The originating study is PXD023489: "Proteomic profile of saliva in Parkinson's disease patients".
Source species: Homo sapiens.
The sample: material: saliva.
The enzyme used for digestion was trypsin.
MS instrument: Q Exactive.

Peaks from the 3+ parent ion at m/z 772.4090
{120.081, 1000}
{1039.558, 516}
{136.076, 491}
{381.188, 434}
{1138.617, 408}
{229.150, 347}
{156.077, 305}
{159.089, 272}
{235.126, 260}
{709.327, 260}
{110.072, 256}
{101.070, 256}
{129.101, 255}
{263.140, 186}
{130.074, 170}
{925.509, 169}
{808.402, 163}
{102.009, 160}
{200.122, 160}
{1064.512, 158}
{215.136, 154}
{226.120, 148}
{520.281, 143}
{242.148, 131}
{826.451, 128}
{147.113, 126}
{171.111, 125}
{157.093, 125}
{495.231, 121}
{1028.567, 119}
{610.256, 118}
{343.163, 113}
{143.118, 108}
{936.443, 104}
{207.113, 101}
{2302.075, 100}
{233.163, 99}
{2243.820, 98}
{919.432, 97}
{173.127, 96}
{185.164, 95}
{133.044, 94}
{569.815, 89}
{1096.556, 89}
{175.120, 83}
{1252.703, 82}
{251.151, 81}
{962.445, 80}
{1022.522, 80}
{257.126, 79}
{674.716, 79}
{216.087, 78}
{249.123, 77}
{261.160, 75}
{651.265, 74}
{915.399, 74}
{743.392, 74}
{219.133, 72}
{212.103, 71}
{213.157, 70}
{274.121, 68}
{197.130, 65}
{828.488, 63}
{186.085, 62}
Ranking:
#1 IFIHSLDVNVIQQVVDNPQH: 99%
Formula: C104H163N29O31 | Intensity explained: 53% | Bonds covered: 13 of 19 | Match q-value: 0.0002 | Residues the ladder does not order: I1-F2, I3-D7, P18-Q19
Peak assignments: imm(Q) (101.070), imm(H) (110.072), imm(F) (120.081), y1 (156.077), NP internal (212.103), PQ internal (226.120), a2 (233.163), IQ internal (242.148), IH internal (251.151), QQ internal (257.126), b2 (261.160), y3 (381.188), y4 (495.231), b9++ (520.281), b10++ (569.815), y5 (610.256), y6 (709.327), y7 (808.402), b7 (826.451), y8-NH3 (919.432), b8 (925.509), y8 (936.443), b9-NH3 (1022.522), b9 (1039.558), y9 (1064.512), b10 (1138.617)